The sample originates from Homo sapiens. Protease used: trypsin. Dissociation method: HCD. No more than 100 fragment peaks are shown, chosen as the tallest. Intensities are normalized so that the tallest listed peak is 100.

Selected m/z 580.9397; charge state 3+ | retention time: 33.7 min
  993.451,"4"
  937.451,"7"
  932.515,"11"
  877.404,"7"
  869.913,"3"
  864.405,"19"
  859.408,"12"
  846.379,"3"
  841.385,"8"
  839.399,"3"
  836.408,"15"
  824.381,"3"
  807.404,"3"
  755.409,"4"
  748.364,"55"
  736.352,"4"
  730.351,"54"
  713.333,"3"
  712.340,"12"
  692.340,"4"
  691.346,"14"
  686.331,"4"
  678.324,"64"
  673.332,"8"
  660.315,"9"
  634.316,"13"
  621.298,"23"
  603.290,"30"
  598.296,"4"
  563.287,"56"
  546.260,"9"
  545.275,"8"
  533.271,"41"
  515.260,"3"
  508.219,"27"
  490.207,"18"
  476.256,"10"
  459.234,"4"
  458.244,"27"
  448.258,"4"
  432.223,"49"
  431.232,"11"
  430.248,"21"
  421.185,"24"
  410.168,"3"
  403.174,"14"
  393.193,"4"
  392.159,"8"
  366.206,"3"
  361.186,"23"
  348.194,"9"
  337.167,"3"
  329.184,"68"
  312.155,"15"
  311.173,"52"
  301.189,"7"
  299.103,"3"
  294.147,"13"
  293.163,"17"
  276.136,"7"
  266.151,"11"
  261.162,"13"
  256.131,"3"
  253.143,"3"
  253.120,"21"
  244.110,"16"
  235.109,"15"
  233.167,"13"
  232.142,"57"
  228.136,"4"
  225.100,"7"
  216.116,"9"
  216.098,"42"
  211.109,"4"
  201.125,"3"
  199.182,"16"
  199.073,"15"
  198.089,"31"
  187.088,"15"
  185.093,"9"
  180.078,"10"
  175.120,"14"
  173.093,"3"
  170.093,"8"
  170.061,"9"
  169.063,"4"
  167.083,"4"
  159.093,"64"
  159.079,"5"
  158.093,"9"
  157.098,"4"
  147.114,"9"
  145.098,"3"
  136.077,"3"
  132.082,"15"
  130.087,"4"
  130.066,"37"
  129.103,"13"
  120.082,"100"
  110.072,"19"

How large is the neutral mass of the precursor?
1739.797 Da [(m/z − 1.00728) × 3].

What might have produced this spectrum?
[Acetyl]-GPSHSLGWEGGTTAEGR (confident, 99%)

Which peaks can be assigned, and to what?
imm(H) 110.072, int(TA-CO) 145.098, int(PS-CO) 157.098, y1-NH3 158.093, int(GT) 159.079, imm(W) 159.093, int(PS-H2O) 167.083, int(TA) 173.093, y1 175.120, int(PS) 185.093, int(GGT-H2O) 198.089, int(SL) 201.125, int(GGT) 216.098, int(GW-CO) 216.116, int(SH) 225.100, y2 232.142, int(GW) 244.110, a3 256.131, y7-H2O^2 337.167, y3 361.186, a4 393.193, b4-H2O 403.174, b4 421.185, y4 432.223, b5-H2O 490.207, b5 508.219, y5-H2O 515.260, y5 533.271, b6-H2O 603.290, b6 621.298, y6 634.316, b7-H2O 660.315, y7-H2O 673.332, b7 678.324, y7 691.346, y8-H2O 730.351, y8 748.364, a8 836.408, b8 864.405, y9 877.404, b9 993.451

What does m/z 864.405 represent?
m/z 864.405 is assigned as b8, that is, the first 8 residues (GPSHSLGW), charge 1+.

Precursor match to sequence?
Error +6.3 ppm vs. calculated m/z 580.9361.

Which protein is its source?
Coiled-coil domain-containing protein 107 (CCDC107, Q8WV48), residues 260 to 276.

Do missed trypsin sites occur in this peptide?
Zero.